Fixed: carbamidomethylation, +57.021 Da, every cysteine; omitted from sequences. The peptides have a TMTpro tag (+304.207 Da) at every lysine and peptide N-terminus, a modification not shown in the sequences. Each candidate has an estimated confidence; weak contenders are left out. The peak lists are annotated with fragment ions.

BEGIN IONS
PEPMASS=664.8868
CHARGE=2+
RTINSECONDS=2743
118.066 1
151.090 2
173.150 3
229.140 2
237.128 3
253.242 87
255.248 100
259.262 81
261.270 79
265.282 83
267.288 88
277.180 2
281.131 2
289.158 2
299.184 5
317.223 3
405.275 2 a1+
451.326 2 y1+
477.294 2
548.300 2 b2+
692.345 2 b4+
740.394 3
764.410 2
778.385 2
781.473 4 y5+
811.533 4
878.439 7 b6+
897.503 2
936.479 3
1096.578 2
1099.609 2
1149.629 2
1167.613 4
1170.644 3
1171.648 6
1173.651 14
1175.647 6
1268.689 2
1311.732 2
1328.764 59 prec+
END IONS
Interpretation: QDGSSVK
Confidence: 85%
Modified residues: only the fixed ones | Chemical formula: C44[13C]14H99N11[15N]4O19 | Intensity explained: 11% | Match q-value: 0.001 | Measured neutral mass: 1327.759 Da | Order not fixed by the main ion series: Q1-D2, G3-S4, S5-V6

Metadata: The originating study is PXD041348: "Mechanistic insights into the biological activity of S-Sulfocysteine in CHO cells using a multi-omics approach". The origin of the sample is Cricetulus griseus. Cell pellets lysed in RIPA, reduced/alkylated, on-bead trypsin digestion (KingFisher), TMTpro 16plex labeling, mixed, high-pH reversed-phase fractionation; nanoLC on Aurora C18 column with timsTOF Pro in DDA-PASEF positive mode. Recorded for this sample: run type: fraction series; strain: CHO-K1 GS; material: cells; extract: tryptic peptides, high pH reversed-phase fraction; fraction: fraction 2. For digestion, trypsin was used. Measurements were performed with timsTOF Pro as the instrument.